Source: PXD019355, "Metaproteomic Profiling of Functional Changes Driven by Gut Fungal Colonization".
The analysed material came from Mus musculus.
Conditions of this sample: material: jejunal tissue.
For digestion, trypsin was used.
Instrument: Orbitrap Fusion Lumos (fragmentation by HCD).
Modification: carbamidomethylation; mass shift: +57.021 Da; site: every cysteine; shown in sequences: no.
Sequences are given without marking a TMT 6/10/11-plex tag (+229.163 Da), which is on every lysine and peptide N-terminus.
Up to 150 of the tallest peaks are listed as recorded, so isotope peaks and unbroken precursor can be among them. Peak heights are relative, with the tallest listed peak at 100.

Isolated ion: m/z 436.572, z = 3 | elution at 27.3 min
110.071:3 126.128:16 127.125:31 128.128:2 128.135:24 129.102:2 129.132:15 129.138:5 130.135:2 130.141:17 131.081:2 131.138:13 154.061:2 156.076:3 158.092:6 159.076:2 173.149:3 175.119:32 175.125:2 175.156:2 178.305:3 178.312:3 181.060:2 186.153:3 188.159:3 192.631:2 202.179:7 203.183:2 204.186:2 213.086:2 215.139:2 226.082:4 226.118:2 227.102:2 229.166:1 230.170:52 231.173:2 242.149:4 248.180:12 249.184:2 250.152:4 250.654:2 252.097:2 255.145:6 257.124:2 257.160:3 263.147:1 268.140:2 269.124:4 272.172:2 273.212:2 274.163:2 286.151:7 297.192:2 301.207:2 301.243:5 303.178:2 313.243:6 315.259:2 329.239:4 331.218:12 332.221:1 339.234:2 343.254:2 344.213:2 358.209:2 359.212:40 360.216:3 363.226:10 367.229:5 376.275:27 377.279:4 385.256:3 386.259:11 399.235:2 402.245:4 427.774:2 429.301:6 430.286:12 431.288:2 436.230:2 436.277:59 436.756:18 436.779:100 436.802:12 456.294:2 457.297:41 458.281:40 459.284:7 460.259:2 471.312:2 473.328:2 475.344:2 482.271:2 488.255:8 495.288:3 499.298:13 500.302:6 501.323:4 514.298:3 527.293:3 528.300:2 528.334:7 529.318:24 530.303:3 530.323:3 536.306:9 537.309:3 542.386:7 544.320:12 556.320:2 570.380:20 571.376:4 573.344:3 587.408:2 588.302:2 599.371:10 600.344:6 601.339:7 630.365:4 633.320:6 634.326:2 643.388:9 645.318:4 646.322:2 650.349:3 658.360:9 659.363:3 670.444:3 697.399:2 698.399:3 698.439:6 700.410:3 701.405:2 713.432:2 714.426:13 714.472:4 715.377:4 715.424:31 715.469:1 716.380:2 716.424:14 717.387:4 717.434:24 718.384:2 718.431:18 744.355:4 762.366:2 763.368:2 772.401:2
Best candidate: EVAENCK (very likely)
Modified residues: only the fixed ones
Formula: C49[13C]8H96N12[15N]2O18S
Intensity explained: 35%
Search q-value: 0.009
Taxon: Mus musculus
Precursor neutral mass: 1306.694 Da
Residues whose order the peaks leave open: none
Peak labels:
  376.28 y1
  536.31 y2
  650.35 y3
  359.21 b1
  458.28 b2
  529.32 b3
  658.36 b4
  772.40 b5
  633.32 y3-17
  762.37 y4-17
  331.22 a1
  430.29 a2
  501.32 a3
  630.37 a4
  230.17 cleaved tag
  126.13 reporter ion
  127.13 reporter ion
  128.13 reporter ion
  128.14 reporter ion
  129.13 reporter ion
  129.14 reporter ion
  130.14 reporter ion
  130.14 reporter ion
  131.14 reporter ion
  231.17 cleaved tag iso1
  332.22 a1 iso1
  360.22 b1 iso1
  377.28 y1 iso1
  431.29 a2 iso1
  459.28 b2 iso1
  530.32 b3 iso1
  537.31 y2 iso1
  634.33 y3-17 iso1
  659.36 b4 iso1
  763.37 y4-17 iso1